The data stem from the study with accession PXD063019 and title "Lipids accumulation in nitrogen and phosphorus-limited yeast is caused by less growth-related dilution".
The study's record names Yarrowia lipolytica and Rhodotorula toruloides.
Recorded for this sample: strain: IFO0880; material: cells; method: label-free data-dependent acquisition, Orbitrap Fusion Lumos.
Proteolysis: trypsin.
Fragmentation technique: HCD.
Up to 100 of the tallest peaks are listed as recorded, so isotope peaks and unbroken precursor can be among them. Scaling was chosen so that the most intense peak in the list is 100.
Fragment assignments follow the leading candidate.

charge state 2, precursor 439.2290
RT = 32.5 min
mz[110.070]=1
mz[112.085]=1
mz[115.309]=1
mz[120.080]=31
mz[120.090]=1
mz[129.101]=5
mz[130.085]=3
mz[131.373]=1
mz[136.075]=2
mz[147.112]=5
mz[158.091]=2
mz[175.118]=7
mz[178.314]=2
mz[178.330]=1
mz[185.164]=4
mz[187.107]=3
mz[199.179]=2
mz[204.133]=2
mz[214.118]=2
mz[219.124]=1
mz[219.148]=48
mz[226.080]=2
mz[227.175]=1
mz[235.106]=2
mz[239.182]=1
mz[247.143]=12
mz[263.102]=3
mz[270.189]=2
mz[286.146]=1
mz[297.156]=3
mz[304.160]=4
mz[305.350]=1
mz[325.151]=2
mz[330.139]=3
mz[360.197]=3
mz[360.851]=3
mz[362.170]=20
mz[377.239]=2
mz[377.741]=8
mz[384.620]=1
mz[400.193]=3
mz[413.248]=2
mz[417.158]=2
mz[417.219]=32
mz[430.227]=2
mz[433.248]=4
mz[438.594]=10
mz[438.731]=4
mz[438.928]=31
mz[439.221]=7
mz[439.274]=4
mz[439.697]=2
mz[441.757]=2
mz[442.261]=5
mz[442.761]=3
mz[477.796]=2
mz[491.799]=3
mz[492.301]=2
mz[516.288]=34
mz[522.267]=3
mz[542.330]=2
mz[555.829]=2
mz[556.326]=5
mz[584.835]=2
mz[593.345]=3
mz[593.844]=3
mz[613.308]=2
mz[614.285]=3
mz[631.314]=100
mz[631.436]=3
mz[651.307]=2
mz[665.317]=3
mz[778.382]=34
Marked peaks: 175.118 = y(1) +R; 360.197 = y(3) +GQ; 417.219 = y(4) +G; 516.288 = y(5) +V; 631.314 = y(6) +D; 778.382 = y(7) +F; 247.143 = b(2) +VF; 362.170 = b(3) +D; 158.091 = y(1)-NH3; 400.193 = y(4)-NH3; 613.308 = y(6)-H2O; 614.285 = y(6)-NH3; 219.148 = a(2); 430.227 = p-H2O^2; 214.118 = int VGG; 235.106 = int FD-CO; 263.102 = int FD; 112.085 = immonium R-NH3; 120.080 = immonium F
Top hit: VFDVGGQR, confident
Elemental formula: C38H60N12O12 | Precursor mass error: -2.2 ppm | Backbone bonds with an ion: 6 of 7 | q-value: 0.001 | Neutral mass: 876.443 Da | Stretches of unproven order: G6-Q7